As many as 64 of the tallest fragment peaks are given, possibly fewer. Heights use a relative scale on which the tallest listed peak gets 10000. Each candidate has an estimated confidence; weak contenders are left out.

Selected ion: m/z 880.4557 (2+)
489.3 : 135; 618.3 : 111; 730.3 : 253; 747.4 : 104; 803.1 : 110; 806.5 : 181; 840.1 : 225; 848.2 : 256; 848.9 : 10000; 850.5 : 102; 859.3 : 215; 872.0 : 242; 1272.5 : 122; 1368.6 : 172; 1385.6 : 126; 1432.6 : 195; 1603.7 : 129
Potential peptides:
1) (tmt)-VFC(cam)M(ox)TEEELK(tmt) (confidence 0.90)
Theoretical neutral mass: 1758.8938 Da | Precursor error: +1.7 ppm | Intensity explained: 6% | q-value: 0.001 | Neutral mass: 1758.897 Da | Order not fixed by the main ion series: V1-E6, L9-K10
Assigned peaks:
489.3,y2
747.4,y4
730.3,y4-NH3
859.3,y5-NH3

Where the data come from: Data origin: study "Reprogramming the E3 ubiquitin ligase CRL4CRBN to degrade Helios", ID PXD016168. Organism of origin: Homo sapiens. The sample: run type: fraction series; strain: Jurkat; material: cells; health: T-cell acute lymphoblastic leukemia cell line; time: 4 hours; tmt channels: vehicle (DMSO) x3, ALV1 1 µM, ALV2 1 µM; fraction: 6. Peptides were generated by digestion with trypsin. Precursors were fragmented using CID; instrument: Orbitrap Fusion Lumos. The fragment scans are low resolution (about ±0.5 m/z).